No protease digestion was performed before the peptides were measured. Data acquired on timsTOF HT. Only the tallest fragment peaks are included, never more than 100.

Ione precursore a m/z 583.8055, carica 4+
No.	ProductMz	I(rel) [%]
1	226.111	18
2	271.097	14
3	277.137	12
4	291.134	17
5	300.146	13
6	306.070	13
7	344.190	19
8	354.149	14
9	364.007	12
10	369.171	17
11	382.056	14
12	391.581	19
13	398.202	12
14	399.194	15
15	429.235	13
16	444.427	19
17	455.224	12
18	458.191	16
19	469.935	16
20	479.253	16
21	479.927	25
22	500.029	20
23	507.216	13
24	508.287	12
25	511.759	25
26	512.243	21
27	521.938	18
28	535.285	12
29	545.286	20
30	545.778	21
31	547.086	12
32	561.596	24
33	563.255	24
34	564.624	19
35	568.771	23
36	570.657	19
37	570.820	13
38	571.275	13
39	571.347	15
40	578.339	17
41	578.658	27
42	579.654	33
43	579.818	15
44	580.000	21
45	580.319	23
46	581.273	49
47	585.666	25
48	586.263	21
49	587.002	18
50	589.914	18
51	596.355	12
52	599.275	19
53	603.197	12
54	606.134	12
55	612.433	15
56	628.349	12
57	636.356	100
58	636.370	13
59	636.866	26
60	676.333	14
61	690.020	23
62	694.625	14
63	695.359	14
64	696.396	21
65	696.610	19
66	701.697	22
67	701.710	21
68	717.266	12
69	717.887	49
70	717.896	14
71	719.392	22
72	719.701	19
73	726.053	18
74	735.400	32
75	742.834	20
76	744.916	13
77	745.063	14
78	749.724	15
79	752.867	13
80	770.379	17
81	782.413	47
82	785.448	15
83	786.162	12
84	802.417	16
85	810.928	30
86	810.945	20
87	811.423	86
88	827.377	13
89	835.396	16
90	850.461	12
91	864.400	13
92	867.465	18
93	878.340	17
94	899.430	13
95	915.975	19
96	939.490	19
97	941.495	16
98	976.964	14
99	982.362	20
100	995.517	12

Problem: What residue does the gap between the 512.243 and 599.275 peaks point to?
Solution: The observed gap, 87.032, agrees with the residue mass of serine (S), 87.032.

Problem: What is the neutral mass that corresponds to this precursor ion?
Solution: 2331.193 Da; that is (m/z − 1.00728) times 4.

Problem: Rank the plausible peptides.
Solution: TGAPQGSLGEYLFERLTLKHD
Est. probability: 0.99

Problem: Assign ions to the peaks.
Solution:
* 636.356 = y10++
* 717.887 = y11++
* 581.273 = b7-H2O
* 782.413 = y12++
* 810.928 = y13++
* 701.697 = y18+++
* 512.243 = b6
* 599.275 = b7
* 939.490 = y16++
* 867.465 = y14++
* 521.938 = y12+++
* 802.417 = y13-NH3++
* 399.194 = y3
* 579.818 = y9++
* 455.224 = b5

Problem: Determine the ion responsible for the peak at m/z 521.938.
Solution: It is y12+++ at m/z 521.938: the last 12 residues (EYLFERLTLKHD), charge 3+.

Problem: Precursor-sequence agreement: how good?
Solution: That is an error of +3.0 ppm, since the calculated m/z is 583.8038.